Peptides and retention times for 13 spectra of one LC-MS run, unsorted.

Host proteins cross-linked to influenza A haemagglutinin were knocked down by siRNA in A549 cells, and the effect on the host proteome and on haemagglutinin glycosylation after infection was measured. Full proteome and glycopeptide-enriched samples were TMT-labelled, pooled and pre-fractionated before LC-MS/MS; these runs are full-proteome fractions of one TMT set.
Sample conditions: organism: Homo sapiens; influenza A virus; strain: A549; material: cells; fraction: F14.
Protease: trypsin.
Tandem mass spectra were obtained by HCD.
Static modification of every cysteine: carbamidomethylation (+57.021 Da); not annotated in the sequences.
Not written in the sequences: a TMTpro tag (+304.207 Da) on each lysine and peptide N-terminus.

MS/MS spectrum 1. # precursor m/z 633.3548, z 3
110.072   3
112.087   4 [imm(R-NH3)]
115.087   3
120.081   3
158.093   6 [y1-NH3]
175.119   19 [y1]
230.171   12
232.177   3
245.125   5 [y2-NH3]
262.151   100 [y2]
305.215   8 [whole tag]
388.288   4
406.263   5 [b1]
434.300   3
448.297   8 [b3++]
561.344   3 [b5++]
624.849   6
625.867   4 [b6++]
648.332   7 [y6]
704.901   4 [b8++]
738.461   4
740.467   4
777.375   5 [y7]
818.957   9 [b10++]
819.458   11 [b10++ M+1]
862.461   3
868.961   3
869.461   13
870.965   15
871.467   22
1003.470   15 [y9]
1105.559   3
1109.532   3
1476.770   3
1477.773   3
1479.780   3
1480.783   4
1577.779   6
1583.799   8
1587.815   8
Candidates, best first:
#1 TGKPEEASLDSR [99%]
Recorded at 29.9 min

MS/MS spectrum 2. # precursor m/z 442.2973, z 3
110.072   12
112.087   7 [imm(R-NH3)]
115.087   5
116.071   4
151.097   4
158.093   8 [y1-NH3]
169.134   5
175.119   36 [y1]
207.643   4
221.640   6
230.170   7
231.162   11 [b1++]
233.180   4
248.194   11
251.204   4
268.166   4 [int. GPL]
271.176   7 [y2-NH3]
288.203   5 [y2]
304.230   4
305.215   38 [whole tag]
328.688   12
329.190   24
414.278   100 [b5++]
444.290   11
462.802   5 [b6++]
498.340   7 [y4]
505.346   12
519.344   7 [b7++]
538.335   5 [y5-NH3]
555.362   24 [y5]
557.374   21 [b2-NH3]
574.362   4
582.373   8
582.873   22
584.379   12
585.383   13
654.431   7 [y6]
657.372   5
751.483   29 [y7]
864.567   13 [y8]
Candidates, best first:
#1 RLPVGPLLR [99%]
Recorded at 66.7 min

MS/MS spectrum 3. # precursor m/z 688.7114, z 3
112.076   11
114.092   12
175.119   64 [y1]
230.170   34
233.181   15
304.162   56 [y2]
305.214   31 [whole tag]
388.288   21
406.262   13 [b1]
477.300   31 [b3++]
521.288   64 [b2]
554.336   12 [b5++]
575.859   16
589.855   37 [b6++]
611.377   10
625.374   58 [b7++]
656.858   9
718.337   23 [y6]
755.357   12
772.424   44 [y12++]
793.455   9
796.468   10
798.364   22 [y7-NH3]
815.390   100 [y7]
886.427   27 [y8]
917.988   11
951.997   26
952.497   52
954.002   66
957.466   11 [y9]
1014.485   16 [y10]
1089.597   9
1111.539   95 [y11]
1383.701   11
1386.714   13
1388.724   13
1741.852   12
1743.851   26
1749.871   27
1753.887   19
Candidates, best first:
#1 TDKPGAAPPSTEER [99%]
Recorded at 23.2 min

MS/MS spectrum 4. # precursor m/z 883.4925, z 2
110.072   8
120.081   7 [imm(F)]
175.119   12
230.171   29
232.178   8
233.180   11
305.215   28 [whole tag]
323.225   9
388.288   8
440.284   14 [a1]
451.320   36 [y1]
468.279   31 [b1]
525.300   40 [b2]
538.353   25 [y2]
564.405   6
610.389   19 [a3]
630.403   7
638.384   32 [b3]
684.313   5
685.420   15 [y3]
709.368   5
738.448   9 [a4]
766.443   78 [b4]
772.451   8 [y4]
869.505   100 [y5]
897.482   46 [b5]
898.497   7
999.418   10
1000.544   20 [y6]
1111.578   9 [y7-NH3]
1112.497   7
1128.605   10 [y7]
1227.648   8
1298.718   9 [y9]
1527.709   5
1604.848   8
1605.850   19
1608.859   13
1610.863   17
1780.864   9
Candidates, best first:
#1 YGIQMPSFSK [99%]
Recorded at 90.5 min

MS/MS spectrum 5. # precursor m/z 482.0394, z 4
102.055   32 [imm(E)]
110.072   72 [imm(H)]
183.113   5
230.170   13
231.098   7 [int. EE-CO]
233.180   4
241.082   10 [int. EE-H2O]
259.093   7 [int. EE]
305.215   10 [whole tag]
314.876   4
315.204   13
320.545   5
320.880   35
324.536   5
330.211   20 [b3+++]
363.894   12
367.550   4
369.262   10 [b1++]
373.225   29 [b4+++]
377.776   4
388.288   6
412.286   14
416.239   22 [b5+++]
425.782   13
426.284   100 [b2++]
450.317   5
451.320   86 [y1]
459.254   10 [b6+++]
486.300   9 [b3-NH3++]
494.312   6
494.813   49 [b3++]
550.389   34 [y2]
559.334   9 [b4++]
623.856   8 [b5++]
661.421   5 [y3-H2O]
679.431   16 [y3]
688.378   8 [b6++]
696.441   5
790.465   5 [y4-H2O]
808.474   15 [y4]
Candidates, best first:
#1 KNHEEEVK [99%]
Recorded at 20.9 min

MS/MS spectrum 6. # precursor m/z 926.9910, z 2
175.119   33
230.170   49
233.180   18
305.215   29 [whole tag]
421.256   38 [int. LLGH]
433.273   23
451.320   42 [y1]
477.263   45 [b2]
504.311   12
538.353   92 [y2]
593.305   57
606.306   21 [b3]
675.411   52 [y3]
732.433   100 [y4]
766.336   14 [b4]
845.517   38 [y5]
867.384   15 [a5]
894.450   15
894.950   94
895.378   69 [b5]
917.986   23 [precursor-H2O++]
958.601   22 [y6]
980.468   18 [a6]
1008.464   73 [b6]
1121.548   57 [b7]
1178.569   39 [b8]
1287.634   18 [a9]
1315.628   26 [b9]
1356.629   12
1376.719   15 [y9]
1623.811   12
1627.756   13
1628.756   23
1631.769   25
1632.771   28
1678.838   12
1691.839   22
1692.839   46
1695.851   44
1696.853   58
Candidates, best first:
#1 GDECELLGHSK [99%]
Recorded at 43.4 min

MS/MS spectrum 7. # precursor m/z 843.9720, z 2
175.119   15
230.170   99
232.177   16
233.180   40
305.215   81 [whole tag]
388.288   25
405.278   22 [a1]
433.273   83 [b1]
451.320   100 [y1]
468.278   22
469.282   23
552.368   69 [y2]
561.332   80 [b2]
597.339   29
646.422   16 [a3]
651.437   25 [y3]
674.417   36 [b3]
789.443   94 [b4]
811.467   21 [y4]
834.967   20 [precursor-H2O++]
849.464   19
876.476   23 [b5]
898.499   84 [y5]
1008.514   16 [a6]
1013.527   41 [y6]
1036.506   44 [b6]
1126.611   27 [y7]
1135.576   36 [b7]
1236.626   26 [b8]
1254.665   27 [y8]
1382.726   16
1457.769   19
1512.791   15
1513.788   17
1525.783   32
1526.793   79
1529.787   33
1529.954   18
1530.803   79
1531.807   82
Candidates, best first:
#1 QQLDSCVTK [99%]
Recorded at 39.8 min

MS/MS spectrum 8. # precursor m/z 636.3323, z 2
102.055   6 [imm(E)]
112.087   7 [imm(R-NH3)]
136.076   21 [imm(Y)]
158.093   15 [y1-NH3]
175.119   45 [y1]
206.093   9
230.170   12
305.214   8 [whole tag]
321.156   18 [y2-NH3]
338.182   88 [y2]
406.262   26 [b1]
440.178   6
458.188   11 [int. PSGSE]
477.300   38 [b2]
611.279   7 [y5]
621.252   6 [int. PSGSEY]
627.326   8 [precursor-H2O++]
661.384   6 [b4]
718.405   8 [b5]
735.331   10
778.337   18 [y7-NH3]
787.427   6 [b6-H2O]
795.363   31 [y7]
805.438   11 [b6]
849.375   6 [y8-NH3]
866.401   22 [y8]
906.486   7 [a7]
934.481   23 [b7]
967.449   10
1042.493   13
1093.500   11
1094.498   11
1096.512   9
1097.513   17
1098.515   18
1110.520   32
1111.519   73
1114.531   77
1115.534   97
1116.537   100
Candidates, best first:
#1 TAPSGSEYR [99%]
Recorded at 19.0 min

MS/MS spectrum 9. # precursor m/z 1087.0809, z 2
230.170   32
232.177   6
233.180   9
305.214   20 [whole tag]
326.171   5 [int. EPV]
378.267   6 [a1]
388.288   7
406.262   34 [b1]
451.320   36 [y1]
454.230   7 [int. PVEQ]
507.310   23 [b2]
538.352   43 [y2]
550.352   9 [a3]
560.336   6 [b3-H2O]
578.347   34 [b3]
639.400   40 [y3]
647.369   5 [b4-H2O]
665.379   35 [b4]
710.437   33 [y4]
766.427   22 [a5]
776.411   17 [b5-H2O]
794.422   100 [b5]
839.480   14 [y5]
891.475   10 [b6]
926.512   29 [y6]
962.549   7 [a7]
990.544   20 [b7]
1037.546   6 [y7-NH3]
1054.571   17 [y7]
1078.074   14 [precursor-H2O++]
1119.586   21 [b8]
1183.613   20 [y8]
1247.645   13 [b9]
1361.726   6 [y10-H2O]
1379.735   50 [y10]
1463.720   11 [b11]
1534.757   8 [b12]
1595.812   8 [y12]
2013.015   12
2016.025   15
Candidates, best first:
#1 TTASEPVEQSEATSK [99%]
Recorded at 31.9 min

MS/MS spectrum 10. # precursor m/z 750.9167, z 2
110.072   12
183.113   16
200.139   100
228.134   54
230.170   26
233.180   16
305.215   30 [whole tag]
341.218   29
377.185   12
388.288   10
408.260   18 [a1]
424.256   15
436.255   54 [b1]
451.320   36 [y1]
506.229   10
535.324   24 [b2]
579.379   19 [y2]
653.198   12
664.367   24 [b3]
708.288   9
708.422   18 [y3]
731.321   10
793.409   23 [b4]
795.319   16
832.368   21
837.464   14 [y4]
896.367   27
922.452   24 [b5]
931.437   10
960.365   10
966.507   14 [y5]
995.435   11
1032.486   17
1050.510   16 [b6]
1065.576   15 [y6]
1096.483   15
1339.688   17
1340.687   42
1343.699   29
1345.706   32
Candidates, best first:
#1 MVEEEQK [99%]
Recorded at 35.3 min

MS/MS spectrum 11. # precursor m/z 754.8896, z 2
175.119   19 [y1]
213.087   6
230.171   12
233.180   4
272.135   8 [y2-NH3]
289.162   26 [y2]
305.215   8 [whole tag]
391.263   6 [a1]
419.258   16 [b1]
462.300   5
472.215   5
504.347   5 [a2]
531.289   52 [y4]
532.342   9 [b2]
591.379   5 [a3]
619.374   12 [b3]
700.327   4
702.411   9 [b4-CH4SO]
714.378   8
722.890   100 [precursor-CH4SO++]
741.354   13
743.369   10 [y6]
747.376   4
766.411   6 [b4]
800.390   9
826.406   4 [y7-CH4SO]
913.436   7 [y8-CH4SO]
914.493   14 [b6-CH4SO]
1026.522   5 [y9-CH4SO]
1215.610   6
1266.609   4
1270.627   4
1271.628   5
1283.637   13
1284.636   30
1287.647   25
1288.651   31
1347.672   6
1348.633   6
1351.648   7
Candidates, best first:
#1 NLSM(ox)PDLENR [99%]
Recorded at 38.1 min

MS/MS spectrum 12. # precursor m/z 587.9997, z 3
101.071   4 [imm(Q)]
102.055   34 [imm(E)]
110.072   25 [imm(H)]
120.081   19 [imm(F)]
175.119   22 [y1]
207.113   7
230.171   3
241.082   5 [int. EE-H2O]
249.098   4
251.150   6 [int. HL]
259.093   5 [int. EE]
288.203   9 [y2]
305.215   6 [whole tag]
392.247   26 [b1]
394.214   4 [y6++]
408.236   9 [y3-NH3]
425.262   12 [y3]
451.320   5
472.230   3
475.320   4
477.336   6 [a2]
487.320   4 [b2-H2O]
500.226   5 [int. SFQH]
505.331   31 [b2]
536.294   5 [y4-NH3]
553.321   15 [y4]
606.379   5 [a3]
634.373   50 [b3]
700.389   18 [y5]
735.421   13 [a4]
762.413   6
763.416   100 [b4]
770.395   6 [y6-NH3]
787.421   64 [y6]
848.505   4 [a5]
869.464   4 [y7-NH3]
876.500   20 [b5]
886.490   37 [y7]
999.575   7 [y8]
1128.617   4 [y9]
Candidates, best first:
#1 SIEEIVSFQHLR [99%]
Recorded at 88.2 min

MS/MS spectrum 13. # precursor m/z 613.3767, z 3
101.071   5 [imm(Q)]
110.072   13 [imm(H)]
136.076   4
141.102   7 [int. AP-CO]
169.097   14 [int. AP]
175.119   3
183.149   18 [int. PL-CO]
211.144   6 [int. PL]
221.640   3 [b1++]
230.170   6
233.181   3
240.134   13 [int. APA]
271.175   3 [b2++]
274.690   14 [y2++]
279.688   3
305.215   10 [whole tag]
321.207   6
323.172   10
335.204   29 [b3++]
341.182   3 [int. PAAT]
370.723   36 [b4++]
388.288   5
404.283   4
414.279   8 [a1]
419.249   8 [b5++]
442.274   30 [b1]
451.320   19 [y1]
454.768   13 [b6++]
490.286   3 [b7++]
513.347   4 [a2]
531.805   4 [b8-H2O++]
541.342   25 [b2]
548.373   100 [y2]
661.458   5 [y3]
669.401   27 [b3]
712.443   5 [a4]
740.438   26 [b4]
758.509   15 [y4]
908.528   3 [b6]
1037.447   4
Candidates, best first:
#1 HVQAPAATPLPK [99%]
Recorded at 45.0 min